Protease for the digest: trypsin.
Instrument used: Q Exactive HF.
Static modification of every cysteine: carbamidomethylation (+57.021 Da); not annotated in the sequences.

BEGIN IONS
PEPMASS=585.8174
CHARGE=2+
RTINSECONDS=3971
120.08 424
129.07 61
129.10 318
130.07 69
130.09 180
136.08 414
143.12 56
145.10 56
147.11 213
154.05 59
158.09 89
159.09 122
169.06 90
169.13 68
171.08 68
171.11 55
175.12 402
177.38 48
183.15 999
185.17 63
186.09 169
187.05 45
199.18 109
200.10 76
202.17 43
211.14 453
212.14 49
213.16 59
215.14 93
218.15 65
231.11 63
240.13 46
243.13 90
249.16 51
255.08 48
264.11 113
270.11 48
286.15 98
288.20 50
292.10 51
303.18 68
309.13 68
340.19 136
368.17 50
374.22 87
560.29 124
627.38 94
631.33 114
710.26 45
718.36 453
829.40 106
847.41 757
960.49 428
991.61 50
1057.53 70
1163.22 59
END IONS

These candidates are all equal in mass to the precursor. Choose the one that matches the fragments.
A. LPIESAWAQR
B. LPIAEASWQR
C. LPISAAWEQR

Answer: A (LPIESAWAQR). b and y ions matched to peaks: 9 for A, 6 for B and 6 for C.

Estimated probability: 99%
Explained peaks: y1-NH3+ at 158.09 | W immonium at 159.09 | y1+ at 175.12 | a2+ at 183.15 | int AQ at 200.10 | b2+ at 211.14 | int IE-CO at 215.14 | int IE at 243.13 | y2-NH3+ at 286.15 | y2+ at 303.18 | int PIE at 340.19 | y3+ at 374.22 | y4+ at 560.29 | y5+ at 631.33 | y6+ at 718.36 | y7-H2O+ at 829.40 | y7+ at 847.41 | y8+ at 960.49